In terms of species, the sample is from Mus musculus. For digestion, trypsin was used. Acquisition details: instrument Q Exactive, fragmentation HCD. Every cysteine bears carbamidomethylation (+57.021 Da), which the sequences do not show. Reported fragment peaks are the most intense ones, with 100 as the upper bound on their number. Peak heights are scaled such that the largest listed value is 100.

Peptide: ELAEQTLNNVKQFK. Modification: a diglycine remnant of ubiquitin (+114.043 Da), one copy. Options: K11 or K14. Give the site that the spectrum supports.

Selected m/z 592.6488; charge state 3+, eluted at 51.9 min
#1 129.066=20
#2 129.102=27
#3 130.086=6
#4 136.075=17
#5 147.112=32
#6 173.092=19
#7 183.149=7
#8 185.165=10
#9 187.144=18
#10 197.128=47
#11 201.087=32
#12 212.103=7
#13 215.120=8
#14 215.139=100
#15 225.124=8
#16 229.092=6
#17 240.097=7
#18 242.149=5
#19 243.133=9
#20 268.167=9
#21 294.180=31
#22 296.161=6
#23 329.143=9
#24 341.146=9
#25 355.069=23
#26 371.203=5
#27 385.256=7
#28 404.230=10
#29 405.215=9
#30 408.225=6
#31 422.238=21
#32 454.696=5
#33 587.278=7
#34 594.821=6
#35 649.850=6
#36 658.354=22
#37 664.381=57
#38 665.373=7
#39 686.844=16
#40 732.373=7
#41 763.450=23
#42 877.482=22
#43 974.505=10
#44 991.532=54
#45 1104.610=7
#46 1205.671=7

K11 fits y1 at 147.112, y2 at 294.180 and y3 at 422.238; the alternative, K14, fails to. Result: site K11, ELAEQTLNNVK(gg)QFK.

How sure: very strong
Ions assigned:
m/z 129.102: y1-H2O
m/z 130.086: y1-NH3
m/z 147.112: y1
m/z 173.092: AE-CO internal
m/z 201.087: AE internal
m/z 215.139: a2
m/z 225.124: b2-H2O
m/z 229.092: NN internal
m/z 243.133: b2
m/z 294.180: y2
m/z 296.161: b3-H2O
m/z 329.143: AEQ internal
m/z 371.203: K(gg)Q internal
m/z 404.230: y3-H2O
m/z 405.215: y3-NH3
m/z 422.238: y3
m/z 594.821: y9-NH3^2+
m/z 658.354: y10-H2O^2+
m/z 664.381: y4
m/z 763.450: y5
m/z 877.482: y6
m/z 974.505: y7-NH3
m/z 991.532: y7
m/z 1104.610: y8
m/z 1205.671: y9